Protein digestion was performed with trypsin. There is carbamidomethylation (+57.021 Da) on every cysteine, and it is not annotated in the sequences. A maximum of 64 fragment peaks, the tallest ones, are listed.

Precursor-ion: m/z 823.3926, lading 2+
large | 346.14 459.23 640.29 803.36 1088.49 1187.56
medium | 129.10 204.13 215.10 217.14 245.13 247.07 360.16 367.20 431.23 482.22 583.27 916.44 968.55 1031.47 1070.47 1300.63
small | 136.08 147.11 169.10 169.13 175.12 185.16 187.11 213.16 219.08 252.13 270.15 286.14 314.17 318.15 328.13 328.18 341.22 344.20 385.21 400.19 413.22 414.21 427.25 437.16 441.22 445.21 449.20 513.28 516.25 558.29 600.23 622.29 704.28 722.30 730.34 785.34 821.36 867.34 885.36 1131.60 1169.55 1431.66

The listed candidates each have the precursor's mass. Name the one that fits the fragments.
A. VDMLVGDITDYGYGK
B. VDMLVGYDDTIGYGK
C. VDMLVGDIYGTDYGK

Candidate C.

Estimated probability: 99%
Fragment ions: 147.11 -> y1, 204.13 -> y2, 367.20 -> y3, 482.22 -> y4, 583.27 -> y5, 640.29 -> y6, 803.36 -> y7, 916.44 -> y8, 1031.47 -> y9, 1088.49 -> y10, 1187.56 -> y11, 1300.63 -> y12, 215.10 -> b2, 346.14 -> b3, 459.23 -> b4, 558.29 -> b5, 730.34 -> b7, 129.10 -> y1-H2O, 622.29 -> y6-H2O, 785.34 -> y7-H2O, 1070.47 -> y10-H2O, 1169.55 -> y11-H2O, 328.13 -> b3-H2O, 441.22 -> b4-H2O, 187.11 -> a2, 318.15 -> a3, 431.23 -> a4, 185.16 -> int(LV-CO), 213.16 -> int(LV), 217.14 -> int(ML-CO), 219.08 -> int(DM-CO), 245.13 -> int(ML), 247.07 -> int(DM), 286.14 -> int(GDI), 344.20 -> int(MLV), 360.16 -> int(DML), 385.21 -> int(LVGD), 437.16 -> int(YGTD), 449.20 -> int(GDIY), 136.08 -> imm Y